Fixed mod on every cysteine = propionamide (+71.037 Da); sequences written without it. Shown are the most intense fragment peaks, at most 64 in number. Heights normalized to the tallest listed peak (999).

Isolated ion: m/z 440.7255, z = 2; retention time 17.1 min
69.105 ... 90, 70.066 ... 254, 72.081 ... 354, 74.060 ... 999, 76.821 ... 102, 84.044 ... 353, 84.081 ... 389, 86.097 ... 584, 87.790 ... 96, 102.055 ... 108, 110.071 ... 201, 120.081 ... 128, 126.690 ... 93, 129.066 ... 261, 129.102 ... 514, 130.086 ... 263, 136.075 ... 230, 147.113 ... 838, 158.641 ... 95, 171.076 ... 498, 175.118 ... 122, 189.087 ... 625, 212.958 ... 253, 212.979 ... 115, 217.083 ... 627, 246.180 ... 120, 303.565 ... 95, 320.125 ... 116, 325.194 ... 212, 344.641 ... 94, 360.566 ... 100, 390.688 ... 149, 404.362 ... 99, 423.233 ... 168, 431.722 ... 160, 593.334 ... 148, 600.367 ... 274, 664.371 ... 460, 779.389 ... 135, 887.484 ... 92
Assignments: 72.081 = immonium V, 74.060 = a1, 84.081 = immonium K-NH3, 129.102 = y1-H2O, 130.086 = y1-NH3, 147.113 = y1, 189.087 = a2, 217.083 = b2, 246.180 = y2, 320.125 = internal ATM[+15.9949], 431.722 = p-H2O 2+, 593.334 = y5, 664.371 = y6, 779.389 = y7
Best hit: TDATM[+15.9949]VVK (confidence 0.99)
PTMs: oxidation on M5
Formula: C36H65N9O14S
Precursor error: -0.8 ppm
Intensity explained: 54%
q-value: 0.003
Species: Bos taurus
Order taken from the database: T4-V6

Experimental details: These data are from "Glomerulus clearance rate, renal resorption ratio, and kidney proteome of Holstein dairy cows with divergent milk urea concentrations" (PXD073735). Sample source (organism): Bos taurus. Recorded for this sample: strain: German Holstein; material: kidney cortex and medulla; medium: total mixed ration, 15% crude protein. Enzymatic digestion was performed using trypsin. The peptides were measured on Q Exactive HF.